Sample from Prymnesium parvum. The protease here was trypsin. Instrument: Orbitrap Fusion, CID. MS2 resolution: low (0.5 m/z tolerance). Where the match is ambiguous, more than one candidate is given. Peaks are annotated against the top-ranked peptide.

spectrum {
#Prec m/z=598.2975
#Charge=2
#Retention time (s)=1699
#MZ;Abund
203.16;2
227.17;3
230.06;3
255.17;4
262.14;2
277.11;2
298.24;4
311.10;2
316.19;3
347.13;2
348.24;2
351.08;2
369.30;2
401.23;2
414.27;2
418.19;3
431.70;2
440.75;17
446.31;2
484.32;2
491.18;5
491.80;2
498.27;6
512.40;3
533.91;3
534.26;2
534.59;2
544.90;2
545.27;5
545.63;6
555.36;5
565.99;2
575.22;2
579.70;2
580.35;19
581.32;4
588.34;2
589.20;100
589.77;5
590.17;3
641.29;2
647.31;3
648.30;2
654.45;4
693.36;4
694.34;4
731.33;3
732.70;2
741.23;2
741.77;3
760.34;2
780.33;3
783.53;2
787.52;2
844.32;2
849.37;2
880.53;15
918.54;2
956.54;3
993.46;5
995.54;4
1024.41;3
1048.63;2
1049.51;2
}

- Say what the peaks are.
  555.36 -> y5; 654.45 -> y6 +V; 880.53 -> y8 +PE; 440.75 -> y8^2; 995.54 -> y9 +D; 498.27 -> y9^2; 316.19 -> b3 +EAD; 641.29 -> b6 +PEV; 849.37 -> b8 +HA; 401.23 -> y4-NH3; 1048.63 -> y10-H2O; 298.24 -> b3-H2O; 760.34 -> b7-H2O; 589.20 -> precursor-H2O^2

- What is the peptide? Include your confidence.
  - EADPEVHASLK [99%]

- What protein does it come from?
  3-hydroxyacyl-[acyl-carrier-protein] dehydratase (AB1Y20_019445, A0AB34JR78), residues 4450 to 4460; it is shared, with other genes numbering 1.

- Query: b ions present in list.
  b3, b6 and b8.